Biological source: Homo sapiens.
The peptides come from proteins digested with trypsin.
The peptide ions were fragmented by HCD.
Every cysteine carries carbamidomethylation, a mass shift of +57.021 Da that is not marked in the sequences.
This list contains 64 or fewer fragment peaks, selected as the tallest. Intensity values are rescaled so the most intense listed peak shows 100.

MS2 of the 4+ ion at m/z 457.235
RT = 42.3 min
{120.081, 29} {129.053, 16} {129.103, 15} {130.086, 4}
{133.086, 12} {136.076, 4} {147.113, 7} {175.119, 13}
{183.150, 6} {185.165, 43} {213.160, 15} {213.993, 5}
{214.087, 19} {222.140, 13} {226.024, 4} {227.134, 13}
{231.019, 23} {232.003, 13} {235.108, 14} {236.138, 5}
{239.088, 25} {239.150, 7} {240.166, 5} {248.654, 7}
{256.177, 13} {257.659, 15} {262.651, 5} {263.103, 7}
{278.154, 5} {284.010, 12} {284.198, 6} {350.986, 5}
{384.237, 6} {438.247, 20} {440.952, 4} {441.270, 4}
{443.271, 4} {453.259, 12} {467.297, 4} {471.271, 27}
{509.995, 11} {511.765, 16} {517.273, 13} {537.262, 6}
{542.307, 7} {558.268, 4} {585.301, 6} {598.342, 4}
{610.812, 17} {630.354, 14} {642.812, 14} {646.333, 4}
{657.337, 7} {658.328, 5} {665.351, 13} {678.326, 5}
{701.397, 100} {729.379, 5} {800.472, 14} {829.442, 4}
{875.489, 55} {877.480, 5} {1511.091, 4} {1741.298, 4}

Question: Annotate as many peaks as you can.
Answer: 120.081 is b2-NH3++, 129.103 is y1-H2O, 130.086 is y1-NH3, 147.113 is y1, 227.134 is b4-H2O++, 236.138 is b4++, 239.150 is b2-NH3, 256.177 is b2, 262.651 is b5-H2O++, 278.154 is y2, 384.237 is b3, 438.247 is y7++, 443.271 is a4, 453.259 is b4-H2O, 467.297 is internal PLKQ, 471.271 is b4, 511.765 is y8++, 542.307 is b5, 585.301 is y9++, 598.342 is internal PLKQM, 610.812 is y10-CH4SO++, 642.812 is y10++, 646.333 is y11-CH4SO++, 657.337 is b6, 665.351 is y5, 678.326 is y11++, 729.379 is internal PLKQMM, 875.489 is y7

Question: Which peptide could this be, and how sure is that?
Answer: {"VRQSADFM[Oxidation]PLKQMMK": 0.99}

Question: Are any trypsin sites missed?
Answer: 2, after R2 and K11.

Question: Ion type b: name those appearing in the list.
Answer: b2, b3, b4, b5 and b6.